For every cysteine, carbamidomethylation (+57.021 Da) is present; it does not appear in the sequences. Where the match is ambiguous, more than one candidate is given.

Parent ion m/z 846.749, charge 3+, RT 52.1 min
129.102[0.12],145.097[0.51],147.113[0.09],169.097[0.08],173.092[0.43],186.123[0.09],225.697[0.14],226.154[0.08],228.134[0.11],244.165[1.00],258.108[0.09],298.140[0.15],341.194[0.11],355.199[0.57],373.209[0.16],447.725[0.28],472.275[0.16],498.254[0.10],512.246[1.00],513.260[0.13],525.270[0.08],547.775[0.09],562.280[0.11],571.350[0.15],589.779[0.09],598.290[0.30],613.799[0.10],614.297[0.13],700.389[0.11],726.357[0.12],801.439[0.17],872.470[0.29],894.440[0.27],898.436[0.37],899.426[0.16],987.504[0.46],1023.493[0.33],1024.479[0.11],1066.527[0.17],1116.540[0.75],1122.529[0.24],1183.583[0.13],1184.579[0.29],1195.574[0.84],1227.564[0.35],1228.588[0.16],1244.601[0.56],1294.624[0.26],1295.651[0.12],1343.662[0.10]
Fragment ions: 147.113 [y1 +K], 244.165 [y2 +P], 373.209 [y3 +E], 472.275 [y4 +V], 571.350 [y5 +V], 700.389 [y6 +E], 801.439 [y7 +T], 872.470 [y8 +A], 987.504 [y9 +D], 1116.540 [y10 +E], 1244.601 [y11 +Q], 1343.662 [y12 +V], 1183.583 [y22++], 173.092 [b2 +TA], 898.436 [b9], 498.254 [b10++ +P], 1066.527 [b11 +A], 1195.574 [b12 +E], 598.290 [b12++], 1294.624 [b13 +V], 129.102 [y1-H2O], 226.154 [y2-H2O], 355.199 [y3-H2O], 1227.564 [y11-NH3], 613.799 [y11-H2O++], 614.297 [y11-NH3++], 589.779 [b12-NH3++], 145.097 [a2], 169.097 [internal AP], 228.134 [internal VQ], 258.108 [internal QE], 298.140 [internal PAE], 341.194 [internal PSR], 525.270 [internal PAEVQ]
Potential peptides:
* TAPSRPSNSPAEVQEDATEVVEPK - 99%
Mods: none
Molecular formula: C106H172N30O42
Share of listed intensity explained: 72%
Bond coverage: 16 of 23
Protein match: Uncharacterized protein (LOC101248524, A0A3Q7ETU6)
Location: 193-216
Observed mass: 2537.225 Da
Order taken from the database: T1-A2, P3-S9

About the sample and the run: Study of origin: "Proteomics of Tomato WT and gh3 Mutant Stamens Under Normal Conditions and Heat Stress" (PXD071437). This one is from Solanum lycopersicum. Conditions of this sample: strain: Micro-Tom; material: stamens from 10 mm floral buds. Digestion: trypsin. Data acquired on Q Exactive.